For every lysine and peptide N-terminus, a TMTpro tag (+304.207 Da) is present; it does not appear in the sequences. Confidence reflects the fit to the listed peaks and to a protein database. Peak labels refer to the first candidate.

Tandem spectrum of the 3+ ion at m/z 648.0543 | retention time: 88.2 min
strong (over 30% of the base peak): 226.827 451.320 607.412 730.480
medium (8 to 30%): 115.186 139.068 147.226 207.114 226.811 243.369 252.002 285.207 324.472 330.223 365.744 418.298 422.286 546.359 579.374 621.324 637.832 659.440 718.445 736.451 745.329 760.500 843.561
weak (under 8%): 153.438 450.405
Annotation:
  730.480 b4+
  451.320 y1+
  607.412 y3+
  546.359 b2+
  659.440 b3+
  843.561 b5+
  736.451 y4+
  418.298 b1+
  718.445 y4-H2O+
ID: IQIALESFEGVK
ID confidence: 0.99
Mods: only the fixed ones
Molecular formula: C77[13C]14H150N16[15N]4O25
Error: -1.1 ppm
Explained intensity: 43%
Cleavages seen: 8 of 11
Species: Bdellovibrio bacteriovorus
Order not shown by the fragments: E6-F8, G10-V11

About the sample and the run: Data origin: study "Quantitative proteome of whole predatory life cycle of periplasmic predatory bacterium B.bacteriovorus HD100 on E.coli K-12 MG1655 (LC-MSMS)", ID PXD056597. In terms of species, the sample is from Bdellovibrio bacteriovorus HD100. The sample: strain: HD100 and K-12 MG1655; material: cell pellet; genotype: wild type; medium: Ca/HEPES buffer. Proteins were cut into peptides with trypsin. The measurements were made on Orbitrap Fusion Lumos.